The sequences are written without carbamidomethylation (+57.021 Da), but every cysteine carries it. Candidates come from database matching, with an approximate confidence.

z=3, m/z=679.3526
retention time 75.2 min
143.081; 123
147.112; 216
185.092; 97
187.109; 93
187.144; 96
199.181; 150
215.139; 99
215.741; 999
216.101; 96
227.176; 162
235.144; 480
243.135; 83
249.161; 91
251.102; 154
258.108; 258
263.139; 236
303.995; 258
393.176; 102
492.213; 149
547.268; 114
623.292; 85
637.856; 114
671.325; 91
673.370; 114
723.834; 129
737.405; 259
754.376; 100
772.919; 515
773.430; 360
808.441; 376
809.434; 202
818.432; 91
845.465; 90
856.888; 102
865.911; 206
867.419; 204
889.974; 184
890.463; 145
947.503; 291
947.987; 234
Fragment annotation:
m/z 147.112: y1
m/z 637.856: y12²⁺
m/z 673.370: y13²⁺
m/z 737.405: y14²⁺
m/z 772.919: y15²⁺
m/z 808.441: y16²⁺
m/z 889.974: y17²⁺
m/z 143.081: b2
m/z 258.108: b3
m/z 492.213: b5
Sequences that fit:
- AADYAAQAAQLRSALESTAK [90%]
Modified residues: none | Chemical formula: C86H142N26O31 | Explained intensity: 29% | Backbone bonds with an ion: 8 of 19 | Source protein: Heme-binding protein 1 (HEBP1, Q148C9) | Protein positions: 141-160 | Order taken from the database: A9-A19

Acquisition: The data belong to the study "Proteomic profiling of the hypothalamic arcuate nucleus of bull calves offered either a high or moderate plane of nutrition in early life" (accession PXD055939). The sample is from Bos taurus. The sample: material: hypothalamic arcuate nucleus. Digestion of the proteins employed trypsin. Fragmentation: HCD; instrument: Q Exactive HF.